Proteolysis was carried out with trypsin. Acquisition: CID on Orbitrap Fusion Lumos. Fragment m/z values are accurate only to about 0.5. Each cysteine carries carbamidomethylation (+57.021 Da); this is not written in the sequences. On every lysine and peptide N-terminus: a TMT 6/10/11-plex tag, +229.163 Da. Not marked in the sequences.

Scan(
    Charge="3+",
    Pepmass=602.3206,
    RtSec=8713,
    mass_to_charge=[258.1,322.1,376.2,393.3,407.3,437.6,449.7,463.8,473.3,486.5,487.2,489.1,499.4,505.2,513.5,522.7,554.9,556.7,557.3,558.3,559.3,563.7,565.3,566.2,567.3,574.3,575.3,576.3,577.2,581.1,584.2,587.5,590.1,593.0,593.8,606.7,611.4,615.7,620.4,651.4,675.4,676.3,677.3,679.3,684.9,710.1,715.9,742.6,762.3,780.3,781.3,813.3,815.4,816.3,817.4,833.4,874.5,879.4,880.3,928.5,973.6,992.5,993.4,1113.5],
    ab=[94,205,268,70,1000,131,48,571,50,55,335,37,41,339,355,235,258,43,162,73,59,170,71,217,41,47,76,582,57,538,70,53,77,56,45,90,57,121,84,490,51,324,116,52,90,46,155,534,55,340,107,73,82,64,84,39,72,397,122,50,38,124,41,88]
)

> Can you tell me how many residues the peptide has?
The peptide has 13 residues.

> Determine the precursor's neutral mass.
1803.940 Da, obtained as 3 × (m/z − 1.00728).

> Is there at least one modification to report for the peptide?
Yep: oxidation on M12.

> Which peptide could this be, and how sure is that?
EAFVHIVTLEDM(ox)R, probability 99%

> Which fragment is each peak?
y2 = 322.1 | y4 = 566.2 | y5 = 679.3 | y6 = 780.3 | y7 = 879.4 | y8 = 992.5 | y9++ = 565.3 | b4 = 676.3 | b5 = 813.3 | b5++ = 407.3 | b6++ = 463.8 | b7++ = 513.5 | b8++ = 563.7 | b9++ = 620.4 | b10++ = 684.9 | b11++ = 742.6 | y6-H2O = 762.3 | b8-H2O++ = 554.9 | b9-H2O++ = 611.4 | y4 isotope = 567.3 | b4 isotope = 677.3 | y6 isotope = 781.3 | y7 isotope = 880.3 | y8 isotope = 993.4

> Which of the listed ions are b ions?
b4, b5, b6, b7, b8, b9, b10 and b11.

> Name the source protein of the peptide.
RNA-binding protein 12 (Rbm12, Q8R4X3), residues 613 to 625; it is shared, with other genes numbering 2.

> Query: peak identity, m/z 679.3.
m/z 679.3, ion y5, the last 5 residues (LEDMR), charge 1+.